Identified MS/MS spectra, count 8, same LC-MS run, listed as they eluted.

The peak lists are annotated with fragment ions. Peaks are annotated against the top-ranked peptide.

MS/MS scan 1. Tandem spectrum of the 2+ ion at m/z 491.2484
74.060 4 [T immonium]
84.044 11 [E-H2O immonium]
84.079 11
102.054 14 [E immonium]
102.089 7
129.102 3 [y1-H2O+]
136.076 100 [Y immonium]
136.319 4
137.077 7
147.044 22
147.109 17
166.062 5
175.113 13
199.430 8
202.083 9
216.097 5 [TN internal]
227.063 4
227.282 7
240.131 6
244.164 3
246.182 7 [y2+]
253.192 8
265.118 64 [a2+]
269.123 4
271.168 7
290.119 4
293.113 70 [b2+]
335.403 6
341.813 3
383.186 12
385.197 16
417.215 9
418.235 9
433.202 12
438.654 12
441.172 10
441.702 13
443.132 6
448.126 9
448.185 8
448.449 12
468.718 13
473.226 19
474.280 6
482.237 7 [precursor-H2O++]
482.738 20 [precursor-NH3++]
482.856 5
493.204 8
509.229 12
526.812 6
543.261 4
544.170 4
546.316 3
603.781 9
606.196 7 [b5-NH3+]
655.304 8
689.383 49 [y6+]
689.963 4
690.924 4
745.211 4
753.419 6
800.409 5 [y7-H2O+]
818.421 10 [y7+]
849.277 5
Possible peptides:
  YETNDLVK, probability 85%
Share of listed intensity explained: 48%
Bond coverage: 3 of 7
Species: Haloferax mediterranei

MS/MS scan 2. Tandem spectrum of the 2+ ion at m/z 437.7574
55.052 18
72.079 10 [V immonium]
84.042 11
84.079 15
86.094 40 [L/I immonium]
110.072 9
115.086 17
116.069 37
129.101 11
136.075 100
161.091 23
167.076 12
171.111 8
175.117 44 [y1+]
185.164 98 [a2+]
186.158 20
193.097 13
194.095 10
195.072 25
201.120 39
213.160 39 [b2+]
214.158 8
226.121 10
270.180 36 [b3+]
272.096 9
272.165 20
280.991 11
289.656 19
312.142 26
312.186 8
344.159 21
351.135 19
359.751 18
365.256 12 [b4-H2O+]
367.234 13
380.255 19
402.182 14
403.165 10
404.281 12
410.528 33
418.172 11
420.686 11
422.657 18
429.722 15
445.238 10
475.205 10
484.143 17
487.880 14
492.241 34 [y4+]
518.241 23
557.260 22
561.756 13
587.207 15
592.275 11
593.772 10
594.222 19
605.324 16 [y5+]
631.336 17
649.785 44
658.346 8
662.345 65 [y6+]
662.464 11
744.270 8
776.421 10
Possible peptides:
  VLGITSER, probability 90%
Share of listed intensity explained: 29%
Bond coverage: 4 of 7
Species: Haloferax mediterranei

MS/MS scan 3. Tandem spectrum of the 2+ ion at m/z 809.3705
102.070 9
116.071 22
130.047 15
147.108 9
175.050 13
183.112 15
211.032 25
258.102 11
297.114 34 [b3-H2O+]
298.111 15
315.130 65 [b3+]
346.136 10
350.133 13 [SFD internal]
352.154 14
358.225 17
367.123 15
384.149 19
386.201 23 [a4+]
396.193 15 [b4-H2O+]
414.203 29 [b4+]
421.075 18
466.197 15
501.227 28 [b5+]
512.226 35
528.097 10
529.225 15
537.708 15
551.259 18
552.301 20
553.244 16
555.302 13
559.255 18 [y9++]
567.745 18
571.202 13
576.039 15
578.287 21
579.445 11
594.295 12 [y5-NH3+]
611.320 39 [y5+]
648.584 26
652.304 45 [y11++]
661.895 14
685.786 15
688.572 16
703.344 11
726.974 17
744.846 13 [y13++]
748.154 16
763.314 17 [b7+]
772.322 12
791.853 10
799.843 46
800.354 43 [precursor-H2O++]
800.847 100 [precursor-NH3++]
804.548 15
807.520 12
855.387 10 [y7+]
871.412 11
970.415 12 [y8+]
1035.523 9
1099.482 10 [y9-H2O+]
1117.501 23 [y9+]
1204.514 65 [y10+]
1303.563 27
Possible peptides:
  EGQVSFDEDGHLER, probability 90%
Share of listed intensity explained: 46%
Bond coverage: 7 of 13

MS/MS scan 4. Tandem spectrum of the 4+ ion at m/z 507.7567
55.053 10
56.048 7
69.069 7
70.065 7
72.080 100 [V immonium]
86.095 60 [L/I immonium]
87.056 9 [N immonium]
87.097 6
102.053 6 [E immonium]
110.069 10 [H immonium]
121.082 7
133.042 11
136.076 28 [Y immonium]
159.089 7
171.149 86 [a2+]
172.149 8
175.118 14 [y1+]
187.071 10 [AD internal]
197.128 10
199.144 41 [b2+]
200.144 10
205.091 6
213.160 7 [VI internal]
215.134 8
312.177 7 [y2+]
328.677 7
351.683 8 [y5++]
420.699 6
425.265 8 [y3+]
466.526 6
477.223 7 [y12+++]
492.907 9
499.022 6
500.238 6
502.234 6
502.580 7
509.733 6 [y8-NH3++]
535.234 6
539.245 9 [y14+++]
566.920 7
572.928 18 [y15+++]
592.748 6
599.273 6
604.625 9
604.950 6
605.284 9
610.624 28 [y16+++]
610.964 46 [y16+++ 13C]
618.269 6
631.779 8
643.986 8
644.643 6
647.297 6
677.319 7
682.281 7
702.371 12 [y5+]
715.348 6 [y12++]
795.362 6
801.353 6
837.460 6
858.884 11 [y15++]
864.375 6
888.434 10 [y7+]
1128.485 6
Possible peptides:
  VVITADHGEAFGEYNIHR, probability 99%
Share of listed intensity explained: 66%
Bond coverage: 9 of 17

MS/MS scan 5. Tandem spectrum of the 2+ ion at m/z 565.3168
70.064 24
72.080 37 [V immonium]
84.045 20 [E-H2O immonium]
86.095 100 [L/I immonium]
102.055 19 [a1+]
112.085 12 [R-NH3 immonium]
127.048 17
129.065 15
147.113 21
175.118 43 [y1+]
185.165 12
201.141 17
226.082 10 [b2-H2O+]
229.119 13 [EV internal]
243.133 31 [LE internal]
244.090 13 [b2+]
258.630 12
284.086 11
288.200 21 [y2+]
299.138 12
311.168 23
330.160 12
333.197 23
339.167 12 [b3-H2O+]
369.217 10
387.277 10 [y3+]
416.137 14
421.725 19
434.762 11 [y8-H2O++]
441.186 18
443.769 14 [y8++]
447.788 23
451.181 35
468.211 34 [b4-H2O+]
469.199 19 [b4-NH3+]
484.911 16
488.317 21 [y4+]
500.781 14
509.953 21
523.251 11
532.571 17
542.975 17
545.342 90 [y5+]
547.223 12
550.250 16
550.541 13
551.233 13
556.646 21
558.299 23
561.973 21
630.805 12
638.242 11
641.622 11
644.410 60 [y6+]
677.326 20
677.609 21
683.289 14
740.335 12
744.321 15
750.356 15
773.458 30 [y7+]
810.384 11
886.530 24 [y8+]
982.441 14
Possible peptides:
  ENLEVGTVLR, probability 99%
Share of listed intensity explained: 48%
Bond coverage: 8 of 9
Species: Haloferax mediterranei

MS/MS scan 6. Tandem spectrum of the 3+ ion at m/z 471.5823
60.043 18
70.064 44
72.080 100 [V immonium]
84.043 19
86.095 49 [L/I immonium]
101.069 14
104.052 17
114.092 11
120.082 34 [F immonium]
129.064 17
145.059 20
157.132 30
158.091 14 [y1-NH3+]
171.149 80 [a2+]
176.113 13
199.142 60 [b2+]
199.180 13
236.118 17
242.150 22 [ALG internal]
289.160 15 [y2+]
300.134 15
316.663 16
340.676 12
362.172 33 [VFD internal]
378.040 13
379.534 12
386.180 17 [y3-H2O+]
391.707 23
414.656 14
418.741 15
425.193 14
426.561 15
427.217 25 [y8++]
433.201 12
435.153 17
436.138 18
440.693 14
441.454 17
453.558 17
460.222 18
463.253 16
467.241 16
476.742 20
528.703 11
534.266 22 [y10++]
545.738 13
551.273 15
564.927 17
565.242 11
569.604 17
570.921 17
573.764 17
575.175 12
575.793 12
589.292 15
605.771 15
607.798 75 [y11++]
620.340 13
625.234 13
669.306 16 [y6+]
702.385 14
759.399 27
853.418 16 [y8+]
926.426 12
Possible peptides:
  VVFDVALGHADNR, probability 90%
Share of listed intensity explained: 42%
Bond coverage: 5 of 12
Species: Haloferax mediterranei

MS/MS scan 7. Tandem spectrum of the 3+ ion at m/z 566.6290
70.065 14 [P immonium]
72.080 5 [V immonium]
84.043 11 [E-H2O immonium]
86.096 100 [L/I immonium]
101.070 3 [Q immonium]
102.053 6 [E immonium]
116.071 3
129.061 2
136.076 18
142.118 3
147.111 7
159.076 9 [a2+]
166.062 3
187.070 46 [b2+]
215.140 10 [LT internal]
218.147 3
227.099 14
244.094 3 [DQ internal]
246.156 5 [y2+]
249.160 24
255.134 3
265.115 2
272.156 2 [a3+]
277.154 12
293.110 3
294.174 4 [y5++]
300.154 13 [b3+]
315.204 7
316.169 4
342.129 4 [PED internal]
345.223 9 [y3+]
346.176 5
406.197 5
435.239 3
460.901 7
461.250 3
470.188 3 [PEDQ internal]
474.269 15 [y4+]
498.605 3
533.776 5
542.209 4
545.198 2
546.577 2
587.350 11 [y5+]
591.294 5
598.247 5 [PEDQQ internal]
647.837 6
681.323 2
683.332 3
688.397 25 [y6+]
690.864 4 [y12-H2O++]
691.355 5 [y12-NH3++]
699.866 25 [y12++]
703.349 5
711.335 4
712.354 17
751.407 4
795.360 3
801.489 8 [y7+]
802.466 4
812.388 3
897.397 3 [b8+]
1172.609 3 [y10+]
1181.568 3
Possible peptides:
  DALPEDQQLTLEVAR, probability 99%
Share of listed intensity explained: 63%
Bond coverage: 9 of 14
Species: Haloferax mediterranei

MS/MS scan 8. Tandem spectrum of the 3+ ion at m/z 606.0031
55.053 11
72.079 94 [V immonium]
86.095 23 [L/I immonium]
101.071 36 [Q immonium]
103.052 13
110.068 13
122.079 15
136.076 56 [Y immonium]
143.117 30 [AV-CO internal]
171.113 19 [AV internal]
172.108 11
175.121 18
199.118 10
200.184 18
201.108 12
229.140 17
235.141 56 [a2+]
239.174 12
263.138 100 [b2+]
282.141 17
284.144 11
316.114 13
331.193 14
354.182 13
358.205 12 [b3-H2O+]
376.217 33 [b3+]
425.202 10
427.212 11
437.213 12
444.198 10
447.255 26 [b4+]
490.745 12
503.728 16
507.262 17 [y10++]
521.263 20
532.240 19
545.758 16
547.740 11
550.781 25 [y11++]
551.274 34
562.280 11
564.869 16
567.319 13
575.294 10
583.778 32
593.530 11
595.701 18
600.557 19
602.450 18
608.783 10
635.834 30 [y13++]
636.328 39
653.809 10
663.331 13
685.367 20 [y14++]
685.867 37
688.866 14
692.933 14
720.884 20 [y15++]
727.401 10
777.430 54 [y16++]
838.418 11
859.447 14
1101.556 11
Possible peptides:
  VYLAVGISGAVQHVAGM[+15.9949]K, probability 90%
Share of listed intensity explained: 47%
Bond coverage: 6 of 17
Species: Haloferax mediterranei

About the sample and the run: The sample was sourced from Haloferax mediterranei ATCC 33500. The study characterises the membrane proteome of the haloarchaeon Haloferax mediterranei grown anaerobically with nitrate (denitrifying conditions). Membranes were solubilised with Triton X-100 into micelles, which were enriched for denitrification enzymes by two anion-exchange chromatography steps, and the crude extract and eluates were analysed by LC-MS/MS. Sample details: strain: R-4 (ATCC 33500); material: membrane fraction (detergent micelles); genotype: wild type; treatment: anaerobic with 50 mM nitrate (denitrifying); time: 6 days anaerobic incubation; medium: 20% salt water with 0.5% yeast extract; extract: Triton X-100 solubilised membrane proteins; method: reversed-phase peptide LC, positive ESI QTOF, Auto MS/MS. Proteins were digested with trypsin. The data were collected using CID fragmentation.